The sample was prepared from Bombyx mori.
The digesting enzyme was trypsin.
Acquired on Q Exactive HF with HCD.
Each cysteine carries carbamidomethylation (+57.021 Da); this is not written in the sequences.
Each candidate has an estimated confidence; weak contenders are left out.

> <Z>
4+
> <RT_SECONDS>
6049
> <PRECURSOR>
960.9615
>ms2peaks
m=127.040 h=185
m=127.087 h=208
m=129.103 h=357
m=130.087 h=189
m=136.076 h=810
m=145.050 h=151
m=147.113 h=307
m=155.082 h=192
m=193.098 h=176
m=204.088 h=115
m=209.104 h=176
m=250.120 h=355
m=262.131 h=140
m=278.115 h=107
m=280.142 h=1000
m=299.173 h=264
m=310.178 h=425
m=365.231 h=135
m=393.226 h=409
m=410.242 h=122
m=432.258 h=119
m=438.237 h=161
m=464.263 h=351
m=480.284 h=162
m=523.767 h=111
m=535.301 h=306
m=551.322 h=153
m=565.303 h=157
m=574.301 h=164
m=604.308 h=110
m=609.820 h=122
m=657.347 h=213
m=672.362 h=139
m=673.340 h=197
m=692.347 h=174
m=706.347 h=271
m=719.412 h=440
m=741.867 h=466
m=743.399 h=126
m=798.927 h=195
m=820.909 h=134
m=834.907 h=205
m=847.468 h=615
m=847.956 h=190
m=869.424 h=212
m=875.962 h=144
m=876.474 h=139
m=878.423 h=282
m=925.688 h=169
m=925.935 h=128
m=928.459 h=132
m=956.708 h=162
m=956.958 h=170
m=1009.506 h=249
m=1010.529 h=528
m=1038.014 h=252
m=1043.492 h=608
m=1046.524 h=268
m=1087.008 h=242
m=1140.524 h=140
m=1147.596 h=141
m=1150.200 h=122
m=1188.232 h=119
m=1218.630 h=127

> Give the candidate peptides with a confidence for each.
AAHLAAHAQASTSHGAWSPGYGGYASDAHYGAPAAGLYK
ID confidence: firm

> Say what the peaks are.
127.087	internal PG-CO
129.103	y1-H2O
130.087	y1-NH3
136.076	Imm-Y
147.113	y1
155.082	internal PG
209.104	internal AH
262.131	b3-H2O
278.115	internal GYG
280.142	b3
310.178	y2
365.231	a4
393.226	b4
410.242	internal PAAGL
464.263	b5
480.284	y4
535.301	b6
551.322	y5
574.301	y11^2
609.820	y12^2
672.362	b7
706.347	b15^2
719.412	y7
741.867	b16^2
743.399	b8
834.907	b17^2
847.468	y9
869.424	b18-H2O^2
878.423	b18^2
956.708	precursor-NH3^4
956.958	precursor-NH3^4 13C
1010.529	y10
1043.492	y21^2
1087.008	y22^2
1147.596	y11
1150.200	y35^3
1218.630	y12

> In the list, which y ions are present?
y1, y2, y4, y5, y7, y9, y10, y11, y12, y21, y22 and y35.

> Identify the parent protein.
Putative cuticle protein (BmorCPH30, C0H6I7), residues 46 to 84.

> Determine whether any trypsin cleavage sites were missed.
Missed sites: 0.